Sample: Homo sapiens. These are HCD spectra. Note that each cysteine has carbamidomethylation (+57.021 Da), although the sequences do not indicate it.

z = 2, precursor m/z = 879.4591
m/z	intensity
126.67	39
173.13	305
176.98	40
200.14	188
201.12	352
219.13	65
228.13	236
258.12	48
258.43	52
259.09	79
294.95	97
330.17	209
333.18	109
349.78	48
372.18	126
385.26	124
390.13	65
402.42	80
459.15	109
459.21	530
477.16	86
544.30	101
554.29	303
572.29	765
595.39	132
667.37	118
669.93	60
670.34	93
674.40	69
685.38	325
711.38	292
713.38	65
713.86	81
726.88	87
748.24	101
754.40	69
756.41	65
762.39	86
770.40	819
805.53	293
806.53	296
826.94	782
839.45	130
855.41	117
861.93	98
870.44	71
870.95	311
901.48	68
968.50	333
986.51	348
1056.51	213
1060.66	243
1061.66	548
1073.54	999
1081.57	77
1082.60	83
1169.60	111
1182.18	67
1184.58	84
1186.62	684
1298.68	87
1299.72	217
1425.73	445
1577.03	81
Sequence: TVEEIISFQHLQNLS
Conf.: almost certain, 99%
Bonds covered: 12 of 14
Organism: Homo sapiens
Order taken from the database: T1-V2, L11-Q12
Annotated peaks: y2 at 219.13, y3 at 333.18, y6 at 711.38, y7 at 839.45, y8 at 986.51, y9 at 1073.54, y10 at 1186.62, y11 at 1299.72, b2 at 201.12, b3 at 330.17, b4 at 459.21, b5 at 572.29, b6 at 685.38, b10 at 1184.58, b12 at 1425.73, b12++ at 713.38, b13++ at 770.40, b14++ at 826.94, y8-H2O at 968.50, y9-NH3 at 1056.51, y10-NH3 at 1169.60, b5-H2O at 554.29, b6-H2O at 667.37, b7-H2O at 754.40, b8-H2O at 901.48, a2 at 173.13, a5 at 544.30, parent-H2O++ at 870.44, parent-NH3++ at 870.95, internal NL-CO at 200.14, internal NL at 228.13, internal EE at 259.09, internal EEI at 372.18